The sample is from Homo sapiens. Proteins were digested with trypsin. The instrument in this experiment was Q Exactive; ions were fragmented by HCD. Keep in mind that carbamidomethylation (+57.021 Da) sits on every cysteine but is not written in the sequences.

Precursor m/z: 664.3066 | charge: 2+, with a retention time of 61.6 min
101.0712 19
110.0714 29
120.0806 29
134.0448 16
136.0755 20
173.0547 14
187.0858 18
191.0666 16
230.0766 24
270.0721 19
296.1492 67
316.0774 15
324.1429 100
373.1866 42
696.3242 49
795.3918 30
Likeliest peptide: HWPFQVINDGD
Assignment confidence: 99%
Elemental formula: C61H82N16O18 | Error: -0.5 ppm | Bond coverage: 5 of 10 | Protein match: Heat shock 70 kDa protein 1A (HSPA1A, P0DMV8) | Taxon: Homo sapiens | Cleavage: one end was not made by the enzyme | Order not shown by the fragments: H1-W2, P3-Q5, I7-D9
Assignments: 101.0712 is Q immonium; 110.0714 is H immonium; 120.0806 is F immonium; 134.0448 is y1; 173.0547 is y2-H2O; 191.0666 is y2; 230.0766 is int ND; 296.1492 is a2; 324.1429 is b2; 373.1866 is int PFQ; 696.3242 is b5; 795.3918 is b6